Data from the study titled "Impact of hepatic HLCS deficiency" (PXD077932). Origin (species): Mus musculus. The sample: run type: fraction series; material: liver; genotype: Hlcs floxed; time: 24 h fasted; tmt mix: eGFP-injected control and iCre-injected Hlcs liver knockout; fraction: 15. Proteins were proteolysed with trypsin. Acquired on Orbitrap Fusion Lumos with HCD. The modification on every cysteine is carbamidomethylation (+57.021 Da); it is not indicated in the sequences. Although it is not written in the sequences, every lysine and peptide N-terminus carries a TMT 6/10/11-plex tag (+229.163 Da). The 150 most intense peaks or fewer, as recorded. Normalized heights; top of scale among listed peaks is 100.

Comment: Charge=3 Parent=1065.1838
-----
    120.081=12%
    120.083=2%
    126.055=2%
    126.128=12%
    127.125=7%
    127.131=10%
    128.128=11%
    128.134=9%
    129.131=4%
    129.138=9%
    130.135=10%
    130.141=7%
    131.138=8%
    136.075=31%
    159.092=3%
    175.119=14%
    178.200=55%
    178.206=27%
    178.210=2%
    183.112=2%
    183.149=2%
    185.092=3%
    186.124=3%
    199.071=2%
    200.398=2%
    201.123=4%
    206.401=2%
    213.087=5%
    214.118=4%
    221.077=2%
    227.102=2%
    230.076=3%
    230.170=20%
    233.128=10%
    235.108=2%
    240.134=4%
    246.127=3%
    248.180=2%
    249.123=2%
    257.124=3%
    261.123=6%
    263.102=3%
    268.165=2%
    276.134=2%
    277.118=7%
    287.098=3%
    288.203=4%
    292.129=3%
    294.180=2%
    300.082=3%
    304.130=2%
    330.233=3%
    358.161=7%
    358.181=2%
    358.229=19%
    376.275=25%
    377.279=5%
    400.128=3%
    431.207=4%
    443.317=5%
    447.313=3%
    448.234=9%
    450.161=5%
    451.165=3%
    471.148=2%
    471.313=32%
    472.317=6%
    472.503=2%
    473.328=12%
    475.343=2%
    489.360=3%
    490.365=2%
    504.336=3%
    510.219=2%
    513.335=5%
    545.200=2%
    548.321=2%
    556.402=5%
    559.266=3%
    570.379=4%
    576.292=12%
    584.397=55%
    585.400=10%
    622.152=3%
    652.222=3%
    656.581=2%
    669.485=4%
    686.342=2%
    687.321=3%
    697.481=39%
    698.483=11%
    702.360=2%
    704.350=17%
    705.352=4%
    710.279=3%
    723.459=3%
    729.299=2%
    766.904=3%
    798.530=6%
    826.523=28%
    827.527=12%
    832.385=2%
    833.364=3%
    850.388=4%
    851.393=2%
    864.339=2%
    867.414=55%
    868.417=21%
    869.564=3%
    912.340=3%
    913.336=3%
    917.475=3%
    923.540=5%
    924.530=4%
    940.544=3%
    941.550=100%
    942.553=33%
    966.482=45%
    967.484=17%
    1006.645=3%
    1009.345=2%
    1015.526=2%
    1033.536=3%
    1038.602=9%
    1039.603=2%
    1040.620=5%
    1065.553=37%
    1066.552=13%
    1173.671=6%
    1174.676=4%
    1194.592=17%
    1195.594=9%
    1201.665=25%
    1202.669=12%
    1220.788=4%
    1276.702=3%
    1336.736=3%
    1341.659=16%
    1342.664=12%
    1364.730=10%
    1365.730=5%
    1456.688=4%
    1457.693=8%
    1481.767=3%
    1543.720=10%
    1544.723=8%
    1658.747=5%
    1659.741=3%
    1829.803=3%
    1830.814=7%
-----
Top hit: QLIIEDPYYGNDSDFEVVYQQCLR
Confidence in the match: 99%
Lower-ranked matches: nothing close
Mods: only the fixed ones | Theoretical neutral mass: 3192.5277 Da | Precursor mass error: +0.6 ppm | Share of listed intensity explained: 74% | Bond coverage: 21 of 23 | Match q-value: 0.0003 | Protein match: Low molecular weight phosphotyrosine protein phosphatase (Acp1, Q9D358) | Position in protein: 125-148 | Neutral mass: 3192.530 Da
Peak annotations: 175.119 -> y1 +R; 288.203 -> y2 +L; 448.234 -> y3 +C; 576.292 -> y4 +Q; 704.350 -> y5 +Q; 867.414 -> y6 +Y; 966.482 -> y7 +V; 1194.592 -> y9 +EV; 1341.659 -> y10 +F; 1456.688 -> y11 +D; 1543.720 -> y12 +S; 1658.747 -> y13 +D; 1829.803 -> y15 +GN; 358.229 -> b1 +Q; 471.313 -> b2 +L; 584.397 -> b3 +I; 697.481 -> b4 +I; 826.523 -> b5 +E; 941.550 -> b6 +D; 1038.602 -> b7 +P; 1201.665 -> b8 +Y; 1364.730 -> b9 +Y; 431.207 -> y3-NH3; 559.266 -> y4-NH3; 687.321 -> y5-NH3; 850.388 -> y6-NH3; 923.540 -> b6-H2O; 924.530 -> b6-NH3; 330.233 -> a1; 443.317 -> a2; 556.402 -> a3; 669.485 -> a4; 798.530 -> a5; 1173.671 -> a8; 1336.736 -> a9; 185.092 -> int DP-CO; 213.087 -> int DP; 230.076 -> int ND; 233.128 -> int PY-CO; 235.108 -> int DF-CO; 249.123 -> int FE-CO; 257.124 -> int QQ; 261.123 -> int PY; 263.102 -> int DF; 277.118 -> int FE; 287.098 -> int GND; 292.129 -> int YQ; 358.161 -> int IED; 450.161 -> int YGND; 710.279 -> int PYYGND; 120.081 -> Imm-F; 136.075 -> Imm-Y; 230.170 -> whole tag; 126.128 -> tag reporter; 127.125 -> tag reporter; 127.131 -> tag reporter; 128.128 -> tag reporter; 128.134 -> tag reporter; 129.131 -> tag reporter; 129.138 -> tag reporter; 130.135 -> tag reporter; 130.141 -> tag reporter; 131.138 -> tag reporter; 451.165 -> int YGND 13C; 472.317 -> b2 13C; 585.400 -> b3 13C; 698.483 -> b4 13C; 705.352 -> y5 13C; 827.527 -> b5 13C; 851.393 -> y6-NH3 13C; 868.417 -> y6 13C; 942.553 -> b6 13C; 967.484 -> y7 13C; 1039.603 -> b7 13C; 1174.676 -> a8 13C; 1195.594 -> y9 13C; 1202.669 -> b8 13C; 1342.664 -> y10 13C; 1365.730 -> b9 13C; 1544.723 -> y12 13C; 1659.741 -> y13 13C